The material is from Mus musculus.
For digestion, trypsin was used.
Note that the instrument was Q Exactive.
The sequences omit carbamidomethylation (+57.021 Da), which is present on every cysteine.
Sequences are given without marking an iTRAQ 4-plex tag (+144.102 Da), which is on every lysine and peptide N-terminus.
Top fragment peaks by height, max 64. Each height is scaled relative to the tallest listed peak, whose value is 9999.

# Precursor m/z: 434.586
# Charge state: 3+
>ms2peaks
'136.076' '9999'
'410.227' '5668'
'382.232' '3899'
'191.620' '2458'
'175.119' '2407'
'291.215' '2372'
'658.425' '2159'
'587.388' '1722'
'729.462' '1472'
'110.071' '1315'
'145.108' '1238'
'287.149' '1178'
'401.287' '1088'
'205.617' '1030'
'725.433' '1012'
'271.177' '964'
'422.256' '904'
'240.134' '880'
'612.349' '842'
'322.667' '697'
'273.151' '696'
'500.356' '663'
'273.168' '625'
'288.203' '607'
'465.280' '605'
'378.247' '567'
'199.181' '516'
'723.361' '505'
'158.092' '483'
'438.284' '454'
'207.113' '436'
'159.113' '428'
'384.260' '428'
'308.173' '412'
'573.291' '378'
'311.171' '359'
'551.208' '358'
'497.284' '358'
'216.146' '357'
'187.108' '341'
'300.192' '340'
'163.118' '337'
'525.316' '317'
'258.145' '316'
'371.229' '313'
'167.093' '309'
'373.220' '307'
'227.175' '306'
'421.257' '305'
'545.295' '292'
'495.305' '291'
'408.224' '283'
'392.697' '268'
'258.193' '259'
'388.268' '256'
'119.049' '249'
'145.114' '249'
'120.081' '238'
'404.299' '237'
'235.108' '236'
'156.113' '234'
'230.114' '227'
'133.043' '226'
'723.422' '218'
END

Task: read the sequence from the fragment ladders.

The precursor m/z of 434.586 at charge 3+ translates to a neutral mass of 1300.736 Da.

y series, read from the C-terminus, starting from water plus a proton (19.018):
y1 175.119: +156.101 = R
y2 288.203: +113.084 = L/I
y3 401.287: +113.084 = L/I
y4 500.356: +99.069 = V
y5 587.388: +87.032 = S
y6 658.425: +71.037 = A
y7 729.462: +71.037 = A
Delta (MH+ - last y): 572.28 = residues left unassigned

b fragments, read from the N-terminus, starting with one proton (1.007):
b1 216.146: +215.139 = A with the terminal +144.10
b2 273.168: +57.022 = G
b3 410.227: +137.059 = H
b4 573.291: +163.064 = Y

Match = AGHYAASVIIR, mass (calc.) = 1300.737 Da. The ladders do not distinguish L from I.

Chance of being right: 99%
Explained peaks: 110.071 is immonium H | 136.076 is immonium Y | 145.108 is cleaved tag | 158.092 is y1-NH3 | 159.113 is int(SV-CO) | 175.119 is y1 | 187.108 is int(SV) | 199.181 is int(II-CO) | 205.617 is b3++ | 207.113 is int(YA-CO) | 216.146 is b1 | 227.175 is int(II) | 230.114 is int(AAS) | 235.108 is int(YA) | 240.134 is int(ASV-H2O) | 258.145 is int(ASV) | 271.177 is y2-NH3 | 273.168 is b2 | 287.149 is b4++ | 288.203 is y2 | 300.192 is int(SVI) | 322.667 is b5++ | 371.229 is int(ASVI) | 382.232 is a3 | 384.260 is y3-NH3 | 392.697 is b7-H2O++ | 401.287 is y3 | 410.227 is b3 | 500.356 is y4 | 545.295 is a4 | 573.291 is b4 | 587.388 is y5 | 658.425 is y6 | 729.462 is y7